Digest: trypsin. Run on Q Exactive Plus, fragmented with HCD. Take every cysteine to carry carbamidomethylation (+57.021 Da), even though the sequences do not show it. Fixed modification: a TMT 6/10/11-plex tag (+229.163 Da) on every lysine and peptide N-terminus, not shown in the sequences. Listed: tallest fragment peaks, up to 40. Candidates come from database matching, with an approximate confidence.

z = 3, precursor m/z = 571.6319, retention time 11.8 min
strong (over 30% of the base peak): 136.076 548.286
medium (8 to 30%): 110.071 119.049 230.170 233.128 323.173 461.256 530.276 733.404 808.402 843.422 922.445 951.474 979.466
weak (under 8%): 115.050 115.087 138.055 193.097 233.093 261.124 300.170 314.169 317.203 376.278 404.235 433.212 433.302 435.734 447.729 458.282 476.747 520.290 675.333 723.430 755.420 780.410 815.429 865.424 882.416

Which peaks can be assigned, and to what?
y1 at 376.278, y2 at 433.302, y5 at 733.404, y6 2+ at 435.734, y9 2+ at 548.286, b2 at 458.282, b4 at 675.333, b6 at 843.422, a6 at 815.429, immonium H at 110.071, intact tag at 230.170

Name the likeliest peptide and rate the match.
LDCGPAHGQDGK
Assignment confidence: 0.99

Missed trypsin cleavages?
Missed sites: 0.